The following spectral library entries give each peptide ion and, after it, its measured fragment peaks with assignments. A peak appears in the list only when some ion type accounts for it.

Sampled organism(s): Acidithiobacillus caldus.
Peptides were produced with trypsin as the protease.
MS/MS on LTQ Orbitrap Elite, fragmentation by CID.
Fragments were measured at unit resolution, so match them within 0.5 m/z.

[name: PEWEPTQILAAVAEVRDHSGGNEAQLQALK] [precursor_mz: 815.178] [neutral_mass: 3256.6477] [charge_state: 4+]
mz,RA,ion
413.24,2010,b_3
542.31,5057,b_4
543.29,1409,b_4 isotope
548.05,3864,b_9 2+
700.48,1323,y_6
771.57,2188,y_7
868.48,3320,b_7
869.47,1259,b_7 isotope
981.51,2669,b_8
982.50,1576,b_8 isotope
1011.27,4029,y_28 3+ or y_19 2+
1022.21,1183,b_18 2+
1082.95,10000,y_21 2+
1139.15,2388,y_22 2+
1195.97,2692,y_23 2+
1358.76,1469,y_26 2+
Match confidence: fairly confident

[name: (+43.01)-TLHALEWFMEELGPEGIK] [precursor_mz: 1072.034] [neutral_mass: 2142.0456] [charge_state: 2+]
mz,RA,ion
395.40,1929,b_3
466.28,3086,b_4
543.37,2573,y_5
579.36,2389,b_5
600.40,4878,y_6
708.46,4648,b_6
713.48,2839,y_7
842.57,2793,y_8
894.57,2881,b_7
943.84,5522,y_16 2+
971.62,3279,y_9
1000.30,3188,y_17 2+
1041.65,4551,b_8
1102.71,4370,y_10
1172.70,2037,b_9
1249.78,8652,y_11
1250.90,3872,y_11 isotope
1301.74,1642,b_10
1435.82,10000,y_12
1436.87,4053,y_12 isotope
1564.87,7104,y_13
1565.86,2888,y_13 isotope
1600.87,1755,b_13
1677.98,4026,y_14
1678.99,1761,y_14 isotope
1749.00,3596,y_15
1750.01,2454,y_15 isotope
Match confidence: fairly confident